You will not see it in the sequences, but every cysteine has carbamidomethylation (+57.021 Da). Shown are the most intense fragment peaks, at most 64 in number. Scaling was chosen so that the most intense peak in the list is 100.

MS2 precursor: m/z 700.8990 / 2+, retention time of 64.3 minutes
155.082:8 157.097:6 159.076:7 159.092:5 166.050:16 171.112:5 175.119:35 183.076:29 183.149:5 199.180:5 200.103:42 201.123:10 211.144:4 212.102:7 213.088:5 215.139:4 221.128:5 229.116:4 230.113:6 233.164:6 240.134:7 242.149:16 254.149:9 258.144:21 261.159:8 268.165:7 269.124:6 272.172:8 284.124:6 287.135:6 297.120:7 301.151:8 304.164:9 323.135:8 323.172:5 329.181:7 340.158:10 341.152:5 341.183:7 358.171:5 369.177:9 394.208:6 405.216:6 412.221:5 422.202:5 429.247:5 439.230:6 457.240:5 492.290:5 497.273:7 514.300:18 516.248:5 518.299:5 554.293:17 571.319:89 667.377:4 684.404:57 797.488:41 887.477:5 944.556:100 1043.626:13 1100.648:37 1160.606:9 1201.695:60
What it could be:
- AQTGVFLIGPLER	confident
Modified residues: none
Formula: C64H105N17O18
Precursor error: +0.8 ppm
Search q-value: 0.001
Fragment annotation: {"y8": 944.556, "y5": 571.319, "y11": 1201.695, "y6": 684.404, "b2": 200.103, "y7": 797.488, "y10": 1100.648, "y1": 175.119, "b2-NH3": 183.076, "int TGV": 258.144, "y4": 514.300, "y5-NH3": 554.293, "y9": 1043.626, "b4-H2O": 340.158, "y2": 304.164, "int GP": 155.082, "b3": 301.151, "int FL": 261.159, "int QT-H2O": 212.102, "int TG": 159.076, "y4-NH3": 497.273, "int TGV-H2O": 240.134, "int IGP": 268.165, "int GV": 157.097, "int QT": 230.113, "int TGVF": 405.216, "int FL-CO": 233.164, "y2-NH3": 287.135, "b5-H2O": 439.230, "b3-NH3": 284.124, "int PL-CO": 183.149, "b5": 457.240, "b4": 358.171, "a5": 429.247, "int IG": 171.112, "int PL": 211.144, "y6-NH3": 667.377}

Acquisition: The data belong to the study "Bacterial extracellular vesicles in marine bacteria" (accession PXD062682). Cleavage enzyme: trypsin. Note that the data were acquired on Q Exactive HF with HCD fragmentation.